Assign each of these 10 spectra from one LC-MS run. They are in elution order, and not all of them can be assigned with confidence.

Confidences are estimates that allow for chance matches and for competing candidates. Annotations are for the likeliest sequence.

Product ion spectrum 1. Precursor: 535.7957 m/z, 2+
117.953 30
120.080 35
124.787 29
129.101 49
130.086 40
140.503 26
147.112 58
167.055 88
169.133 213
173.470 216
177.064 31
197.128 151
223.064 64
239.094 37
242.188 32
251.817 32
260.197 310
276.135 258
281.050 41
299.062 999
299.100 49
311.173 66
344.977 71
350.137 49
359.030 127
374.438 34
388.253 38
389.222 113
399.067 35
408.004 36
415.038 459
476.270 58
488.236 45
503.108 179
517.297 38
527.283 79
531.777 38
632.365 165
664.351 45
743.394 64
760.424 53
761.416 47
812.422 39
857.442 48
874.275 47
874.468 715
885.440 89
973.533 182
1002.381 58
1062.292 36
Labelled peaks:
147.112  y_1 +K
260.197  y_2 +L
476.270  y_4 +SE
632.365  y_6 +GV
760.424  y_7 +Q
874.468  y_8 +N
973.533  y_9 +V
197.128  b_2 +PV
311.173  b_3 +N
129.101  y_1-H2O
130.086  y_1-NH3
242.188  y_2-H2O
743.394  y_7-NH3
857.442  y_8-NH3
664.351  b_7-H2O
169.133  a_2
527.283  precursor-NH3 2+
Candidate: PVNQGVSELK
Match probability: 99%
Mods: none; Cleavages seen: 7 of 9; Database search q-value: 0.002; Taxon: Schizosaccharomyces japonicus; Neutral mass: 1069.577 Da; Order taken from the database: G5-V6, S7-E8

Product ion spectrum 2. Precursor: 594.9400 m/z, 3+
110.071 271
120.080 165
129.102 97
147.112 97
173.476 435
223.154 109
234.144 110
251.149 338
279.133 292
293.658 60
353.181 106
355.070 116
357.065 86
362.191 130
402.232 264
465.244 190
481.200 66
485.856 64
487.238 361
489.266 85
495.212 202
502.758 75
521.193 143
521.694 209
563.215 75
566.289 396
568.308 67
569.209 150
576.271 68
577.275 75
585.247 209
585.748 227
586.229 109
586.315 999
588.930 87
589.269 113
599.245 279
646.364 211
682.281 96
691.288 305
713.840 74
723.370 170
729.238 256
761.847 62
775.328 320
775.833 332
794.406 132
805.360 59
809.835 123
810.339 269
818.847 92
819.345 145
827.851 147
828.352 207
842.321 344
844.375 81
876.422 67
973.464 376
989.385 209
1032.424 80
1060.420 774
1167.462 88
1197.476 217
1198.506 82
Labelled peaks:
147.112  y_1 +K
234.144  y_2 +S
402.232  y_4 +PA
489.266  y_5 +S
586.315  y_6 +P
293.658  y_6 2+
723.370  y_7 +H
362.191  y_7 2+
794.406  y_8 +A
713.840  y_13 2+
569.209  b_5
729.238  b_6 +C[+57.0215]
842.321  b_7 +I
989.385  b_8 +F
1060.420  b_9 +A
1197.476  b_10 +H
599.245  b_10 2+
691.288  b_12 2+ +PS
775.328  b_14 2+ +PA
818.847  b_15 2+ +S
129.102  y_1-H2O
568.308  y_6-H2O
353.181  y_7-H2O 2+
682.281  b_12-H2O 2+
809.835  b_15-H2O 2+
810.339  b_15-NH3 2+
1032.424  a_9
588.930  precursor-H2O 3+
589.269  precursor-NH3 3+
110.071  imm(H)
120.080  imm(F)
775.833  b_14 2+ isotope
819.345  b_15 2+ isotope
Candidate: C[+39.9949]GRPDC[+57.0215]IFAHPSPASK
Match probability: 70%
Other possibilities: another sequence or form (30%)
Neutral mass: 1781.798 Da

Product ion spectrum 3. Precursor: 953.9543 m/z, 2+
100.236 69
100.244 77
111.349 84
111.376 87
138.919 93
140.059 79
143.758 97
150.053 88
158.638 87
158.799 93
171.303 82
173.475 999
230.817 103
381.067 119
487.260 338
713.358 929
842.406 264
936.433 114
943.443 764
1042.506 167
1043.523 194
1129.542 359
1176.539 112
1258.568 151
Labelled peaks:
487.260  y_4
713.358  y_6 +PE
842.406  y_7 +E
943.443  y_8 +T
1042.506  y_9 +V
1129.542  y_10 +S
1258.568  y_11 +E
1176.539  b_11-H2O
Candidate: LSVGEYESVTEPEPNTR
Match probability: 90%
Mods: none; Cleavages seen: 7 of 16; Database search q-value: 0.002; Taxon: Schizosaccharomyces japonicus; Neutral mass: 1905.894 Da; Order taken from the database: L1-Y6, P12-E13, P14-R17

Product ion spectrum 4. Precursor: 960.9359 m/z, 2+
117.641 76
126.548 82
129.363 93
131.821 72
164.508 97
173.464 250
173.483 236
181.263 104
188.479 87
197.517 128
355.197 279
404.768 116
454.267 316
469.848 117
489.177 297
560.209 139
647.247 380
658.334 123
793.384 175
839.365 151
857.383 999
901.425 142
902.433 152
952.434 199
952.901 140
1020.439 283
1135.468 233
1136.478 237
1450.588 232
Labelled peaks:
489.177  y_4
560.209  y_5 +A
647.247  y_6 +S
857.383  y_8 +PI
1020.439  y_9 +Y
1135.468  y_10 +D
658.334  b_7
901.425  b_9 +QD
793.384  y_8-CH4SO
839.365  y_8-H2O
355.197  b_4-H2O
454.267  b_5-H2O
952.434  precursor-NH3 2+
902.433  b_9 isotope
1136.478  y_10 isotope
Candidate: TGLTVGEQDYPISAGHEM[+15.9949]
Match probability: 90%
Mods: oxidation on M18; Cleavages seen: 7 of 17; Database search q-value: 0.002; Taxon: Schizosaccharomyces japonicus; Neutral mass: 1919.857 Da; Order taken from the database: T1-E7, P11-I12, G15-M18

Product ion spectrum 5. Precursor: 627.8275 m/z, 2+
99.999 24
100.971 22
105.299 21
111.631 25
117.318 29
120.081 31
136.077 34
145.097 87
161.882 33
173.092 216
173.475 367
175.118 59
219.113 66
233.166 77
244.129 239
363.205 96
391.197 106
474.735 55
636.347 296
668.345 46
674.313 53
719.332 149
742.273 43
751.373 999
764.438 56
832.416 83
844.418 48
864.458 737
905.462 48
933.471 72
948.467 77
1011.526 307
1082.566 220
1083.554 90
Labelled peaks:
175.118  y_1 +R
636.347  y_5
751.373  y_6 +N[+0.9840]
864.458  y_7 +L
1011.526  y_8 +F
1082.566  y_9 +A
173.092  b_2 +TA
244.129  b_3 +A
391.197  b_4 +F
145.097  a_2
363.205  a_4
219.113  int. AF
120.081  imm(F)
136.077  imm(Y)
Candidate: TAAFLN[+0.9840]GYIQR
Match probability: 99%
Mods: deamidation on N6; Cleavages seen: 6 of 10; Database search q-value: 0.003; Taxon: Schizosaccharomyces japonicus; Neutral mass: 1253.640 Da; Order taken from the database: T1-A2, G7-Q10

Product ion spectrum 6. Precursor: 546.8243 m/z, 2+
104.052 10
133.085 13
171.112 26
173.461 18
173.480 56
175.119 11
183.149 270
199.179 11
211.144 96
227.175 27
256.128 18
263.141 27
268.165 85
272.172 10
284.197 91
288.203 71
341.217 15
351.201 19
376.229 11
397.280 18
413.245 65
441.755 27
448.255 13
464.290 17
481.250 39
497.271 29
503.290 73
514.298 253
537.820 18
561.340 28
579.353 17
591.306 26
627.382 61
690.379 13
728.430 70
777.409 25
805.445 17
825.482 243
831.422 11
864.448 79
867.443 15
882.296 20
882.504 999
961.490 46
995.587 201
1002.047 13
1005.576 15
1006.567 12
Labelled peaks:
175.119  y_1 +R
288.203  y_2 +I
514.298  y_4 +PE
627.382  y_5 +L
728.430  y_6 +T
825.482  y_7 +P
413.245  y_7 2+
882.504  y_8 +G
441.755  y_8 2+
995.587  y_9 +L
211.144  b_2 +PL
268.165  b_3 +G
579.353  b_6 +PTL
805.445  b_8 +PE
497.271  y_4-NH3
448.255  b_5-H2O
561.340  b_6-H2O
183.149  a_2
537.820  precursor-H2O 2+
171.112  int. LG
256.128  int. GPT
Candidate: PLGPTLPEIR
Match probability: 99%
Mods: none; Cleavages seen: 8 of 9; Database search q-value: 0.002; Taxon: Schizosaccharomyces japonicus; Neutral mass: 1091.634 Da; Order taken from the database: P7-E8

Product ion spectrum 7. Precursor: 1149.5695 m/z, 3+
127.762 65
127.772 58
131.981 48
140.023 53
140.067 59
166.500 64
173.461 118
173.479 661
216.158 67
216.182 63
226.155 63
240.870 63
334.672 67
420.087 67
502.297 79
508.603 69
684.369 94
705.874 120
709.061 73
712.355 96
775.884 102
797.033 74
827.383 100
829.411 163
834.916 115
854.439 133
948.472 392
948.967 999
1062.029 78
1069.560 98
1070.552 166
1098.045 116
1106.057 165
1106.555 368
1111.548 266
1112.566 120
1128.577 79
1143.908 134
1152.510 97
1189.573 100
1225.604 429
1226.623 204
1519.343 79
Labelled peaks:
502.297  y_4
829.411  y_7 +PDD
1225.604  y_11
775.884  y_14 2+ +PEV
684.369  b_6
1070.552  b_10
705.874  b_13 2+ +PKD
834.916  b_15 2+ +EE
948.967  b_17 2+ +LD
1062.029  b_19 2+ +PE
1111.548  b_20 2+ +V
1143.908  precursor-NH3 3+
226.155  int. PK
712.355  int. PKDEEL
Candidate: RAEIVN[+0.9840]GLSEPKDEELDPEVPLGEPDDEVVR
Match probability: 85%
Other possibilities: another sequence or form (15%)
Mods: deamidation on N6; Cleavages seen: 9 of 30; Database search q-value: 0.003; Taxon: Schizosaccharomyces japonicus; Neutral mass: 3445.687 Da; Order taken from the database: R1-N6, G7-E10, P11-D13, L16-D17, P18-E19, P21-E24, P25-D27, E28-R31

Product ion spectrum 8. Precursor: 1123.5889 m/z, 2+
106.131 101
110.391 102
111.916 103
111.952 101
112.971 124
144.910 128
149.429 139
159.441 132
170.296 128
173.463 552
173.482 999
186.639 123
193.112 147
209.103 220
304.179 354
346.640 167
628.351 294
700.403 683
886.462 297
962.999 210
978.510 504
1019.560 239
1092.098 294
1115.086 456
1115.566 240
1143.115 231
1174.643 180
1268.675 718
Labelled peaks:
700.403  y_7
886.462  y_9 +GE
1268.675  y_12 +PVW
962.999  y_18 2+
1019.560  y_19 2+ +L
209.103  b_2 +HA
978.510  b_9
1174.643  b_11 +PV
304.179  b_3-H2O
1115.086  precursor-NH3 2+
Candidate: HALPFNGQLPVWGEPQIAGSK
Match probability: 90%
Mods: none; Cleavages seen: 6 of 20; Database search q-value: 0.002; Taxon: Schizosaccharomyces japonicus; Neutral mass: 2245.163 Da; Order taken from the database: H1-A2, P4-L9, P10-V11, G13-E14, P15-K21

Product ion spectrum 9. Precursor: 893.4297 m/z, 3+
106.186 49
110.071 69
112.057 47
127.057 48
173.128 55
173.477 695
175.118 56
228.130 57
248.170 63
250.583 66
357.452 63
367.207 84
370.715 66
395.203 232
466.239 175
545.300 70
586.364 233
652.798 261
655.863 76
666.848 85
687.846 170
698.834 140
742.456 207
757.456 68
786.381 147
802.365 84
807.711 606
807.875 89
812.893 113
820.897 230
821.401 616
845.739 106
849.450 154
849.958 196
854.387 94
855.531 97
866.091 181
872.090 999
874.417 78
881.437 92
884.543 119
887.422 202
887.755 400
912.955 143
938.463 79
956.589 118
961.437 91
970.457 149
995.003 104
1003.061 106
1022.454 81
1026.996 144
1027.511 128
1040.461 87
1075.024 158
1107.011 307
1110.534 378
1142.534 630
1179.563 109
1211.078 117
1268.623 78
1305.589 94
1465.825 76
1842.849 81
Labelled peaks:
175.118  y_1 +R
545.300  y_4 +ELQ
757.456  y_6 +LV
687.846  y_11 2+
912.955  y_15 2+
970.457  y_16 2+ +D
1026.996  y_17 2+ +L
1107.011  y_18 2+ +C[+57.0215]
1142.534  y_19 2+ +A
1211.078  y_20 2+ +H
807.711  y_20 3+
874.417  y_22 3+ +SI
395.203  b_4
466.239  b_5 +A
854.387  b_8 +C[+57.0215]LD
652.798  b_12 2+
807.875  b_15 2+ +PVN
370.715  y_6-NH3 2+
938.463  y_16-CH4SO 2+
995.003  y_17-CH4SO 2+
1075.024  y_18-CH4SO 2+
1110.534  y_19-CH4SO 2+
1022.454  b_10-H2O
1179.563  b_21-H2O 2+
367.207  a_4
872.090  precursor-CH4SO 3+
887.422  precursor-H2O 3+
887.755  precursor-NH3 3+
110.071  imm(H)
Candidate: GSIHAC[+57.0215]LDSVIEPVNC[+57.0215]M[+15.9949]LVELQR + a sodium ion in place of a proton (+21.982 Da) (site open)
Match probability: 90%
Taxon: Schizosaccharomyces japonicus; Neutral mass: 2677.267 Da

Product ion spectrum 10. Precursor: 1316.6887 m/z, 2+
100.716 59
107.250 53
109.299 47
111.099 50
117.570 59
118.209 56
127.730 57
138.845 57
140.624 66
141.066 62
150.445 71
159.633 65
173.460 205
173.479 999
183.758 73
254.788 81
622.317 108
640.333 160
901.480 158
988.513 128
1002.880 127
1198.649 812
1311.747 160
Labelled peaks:
901.480  y_8
988.513  y_9 +S
1198.649  y_11 +PL
1311.747  y_12 +L
640.333  b_6-H2O
Candidate: SLQETVTSSSSTLLPLSPSVDQLSR
Match probability: 60%
Other possibilities: another sequence or form (40%)
Neutral mass: 2631.363 Da

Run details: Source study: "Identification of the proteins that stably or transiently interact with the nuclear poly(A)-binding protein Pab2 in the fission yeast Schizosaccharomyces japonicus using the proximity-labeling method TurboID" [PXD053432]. Taxonomy: Schizosaccharomyces japonicus. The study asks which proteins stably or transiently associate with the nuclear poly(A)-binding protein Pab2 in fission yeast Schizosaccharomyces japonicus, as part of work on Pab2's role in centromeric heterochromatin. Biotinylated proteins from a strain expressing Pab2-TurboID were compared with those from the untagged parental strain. The sample: material: vegetative cells; genotype: Pab2-TurboID fusion; treatment: bait: Pab2-TurboID proximity labeling; extract: streptavidin enrichment of biotinylated proteins. The proteins were cleaved with trypsin. Instrument: Orbitrap Fusion (fragmentation by HCD).